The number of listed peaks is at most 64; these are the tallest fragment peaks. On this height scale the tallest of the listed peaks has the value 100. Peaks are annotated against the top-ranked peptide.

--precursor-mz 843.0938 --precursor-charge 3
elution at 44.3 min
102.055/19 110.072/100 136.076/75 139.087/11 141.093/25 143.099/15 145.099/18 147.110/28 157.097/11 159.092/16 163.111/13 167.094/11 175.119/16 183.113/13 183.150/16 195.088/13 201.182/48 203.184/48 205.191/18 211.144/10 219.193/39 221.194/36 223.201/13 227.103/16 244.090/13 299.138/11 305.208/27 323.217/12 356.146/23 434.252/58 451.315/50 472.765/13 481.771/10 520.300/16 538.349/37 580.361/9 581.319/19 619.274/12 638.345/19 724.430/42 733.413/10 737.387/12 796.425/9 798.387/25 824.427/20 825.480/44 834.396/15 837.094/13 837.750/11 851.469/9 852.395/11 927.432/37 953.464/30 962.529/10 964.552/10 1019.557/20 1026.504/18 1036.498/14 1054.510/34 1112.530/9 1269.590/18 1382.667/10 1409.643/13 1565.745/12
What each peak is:
- y1+, 451.315
- y2+, 538.349
- y3+, 724.430
- y4+, 825.480
- y5+, 962.529
- y5++, 481.771
- y6+, 1019.557
- y10++, 737.387
- b1+, 434.252
- b2+, 581.319
- b3+, 638.345
- b4+, 824.427
- b5+, 953.464
- b6+, 1054.510
- b9+, 1409.643
- b11+, 1565.745
- y5-H2O++, 472.765
- b6-H2O+, 1036.498
- a4+, 796.425
- p-H2O+++, 837.094
- int. VG, 157.097
- int. GH-CO, 167.094
- int. GH, 195.088
- int. PE, 227.103
- int. PEE, 356.146
- immonium E, 102.055
- immonium H, 110.072
- immonium W, 159.092
Best match: (itraq8)-EFGWETPEEVGHTWSK(itraq8)
How sure: confident
Monoisotopic mass: 2526.2641 Da; Error: -1.8 ppm; Matched intensity: 49%; Cleavages seen: 13 of 15; Observed mass: 2526.260 Da; Stretches of unproven order: P7-E9

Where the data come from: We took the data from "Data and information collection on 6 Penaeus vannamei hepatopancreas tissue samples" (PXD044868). This one is from Penaeus vannamei. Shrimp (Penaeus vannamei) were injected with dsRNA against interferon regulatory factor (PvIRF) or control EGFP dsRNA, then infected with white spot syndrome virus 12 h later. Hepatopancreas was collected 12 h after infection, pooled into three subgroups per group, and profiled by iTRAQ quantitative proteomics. Conditions of this sample: material: hepatopancreas; treatment: white spot syndrome virus infection; time: 12 h post infection. The sample was digested using trypsin. The measurements were made on Q Exactive HF.